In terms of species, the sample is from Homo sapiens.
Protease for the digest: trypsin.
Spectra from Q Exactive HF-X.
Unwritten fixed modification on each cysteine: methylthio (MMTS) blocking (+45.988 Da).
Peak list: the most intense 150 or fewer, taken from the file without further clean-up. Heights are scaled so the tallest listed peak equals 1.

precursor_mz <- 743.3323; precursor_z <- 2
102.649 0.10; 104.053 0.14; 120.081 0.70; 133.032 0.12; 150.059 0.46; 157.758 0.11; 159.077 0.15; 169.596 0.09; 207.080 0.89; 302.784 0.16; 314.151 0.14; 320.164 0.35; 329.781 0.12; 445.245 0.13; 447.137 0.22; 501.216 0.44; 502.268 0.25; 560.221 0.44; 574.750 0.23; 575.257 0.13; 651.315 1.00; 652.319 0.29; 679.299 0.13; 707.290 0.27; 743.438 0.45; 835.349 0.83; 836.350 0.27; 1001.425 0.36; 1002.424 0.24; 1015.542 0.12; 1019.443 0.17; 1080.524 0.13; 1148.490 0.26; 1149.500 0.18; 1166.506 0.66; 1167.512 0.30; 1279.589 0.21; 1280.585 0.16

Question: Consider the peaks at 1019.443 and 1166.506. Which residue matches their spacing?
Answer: Gap 147.063: phenylalanine (F), residue mass 147.068.

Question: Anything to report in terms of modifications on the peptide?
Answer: No modifications to list.

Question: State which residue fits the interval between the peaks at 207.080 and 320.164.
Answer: Observed difference: 113.084. Matching residue: leucine or isoleucine (L/I). Residue mass: 113.084.

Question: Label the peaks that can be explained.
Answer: 104.053 [M immonium]; 120.081 [F immonium]; 150.059 [y1]; 207.080 [y2]; 320.164 [y3]; 445.245 [int. PSFL]; 447.137 [b4]; 502.268 [int. PSFLG]; 560.221 [b5]; 651.315 [y6]; 652.319 [y6+i]; 679.299 [a6]; 707.290 [b6]; 835.349 [b7]; 836.350 [b7+i]; 1001.425 [b9-H2O]; 1002.424 [b9-H2O+i]; 1019.443 [b9]; 1148.490 [b10-H2O]; 1149.500 [b10-H2O+i]; 1166.506 [b10]; 1167.512 [b10+i]; 1279.589 [b11]; 1280.585 [b11+i]

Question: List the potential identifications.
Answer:
  CPEALFQPSFLGM - 0.99

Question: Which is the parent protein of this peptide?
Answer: Actin, cytoplasmic 2 (ACTG1, P63261), residues 257 to 269; it is shared, with other genes numbering 1.

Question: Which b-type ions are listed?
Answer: b4, b5, b6, b7, b9, b10 and b11.